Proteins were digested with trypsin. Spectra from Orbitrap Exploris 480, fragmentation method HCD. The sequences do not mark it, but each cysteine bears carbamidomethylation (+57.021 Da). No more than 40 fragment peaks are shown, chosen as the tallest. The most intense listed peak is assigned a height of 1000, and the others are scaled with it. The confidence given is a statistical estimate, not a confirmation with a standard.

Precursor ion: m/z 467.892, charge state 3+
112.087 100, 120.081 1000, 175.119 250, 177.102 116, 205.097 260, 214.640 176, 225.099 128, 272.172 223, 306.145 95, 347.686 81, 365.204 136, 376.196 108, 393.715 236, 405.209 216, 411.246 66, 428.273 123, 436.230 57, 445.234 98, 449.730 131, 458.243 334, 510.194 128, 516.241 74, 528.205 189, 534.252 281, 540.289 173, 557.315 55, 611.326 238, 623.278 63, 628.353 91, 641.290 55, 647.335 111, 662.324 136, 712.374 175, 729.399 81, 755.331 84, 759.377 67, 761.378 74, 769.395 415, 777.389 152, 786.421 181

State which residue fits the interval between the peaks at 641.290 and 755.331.
The two peaks differ by 114.041; this matches asparagine (N), residue mass 114.043.

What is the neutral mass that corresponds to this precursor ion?
1400.654 Da, obtained as 3 × (m/z − 1.00728).

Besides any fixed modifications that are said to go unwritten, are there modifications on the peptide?
No, there is none to report.

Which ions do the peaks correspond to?
y1 +R 175.119, y3 +TE 405.209, y4 +E 534.252, y5 +I 647.335, y6 +N 761.378, b2 +SH 225.099, b5 +SES 528.205, b6 +I 641.290, b7 +N 755.331, y4-H2O 516.241, b5-H2O 510.194, b6-H2O 623.278, immonium R-NH3 112.087

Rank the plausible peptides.
SHSESINIETER
Probability correct: 99%

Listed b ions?
b2, b5, b6 and b7.

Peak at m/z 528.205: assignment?
Ion: b5. m/z: 528.205. Corresponds to the first 5 residues (SHSES), charge 1+.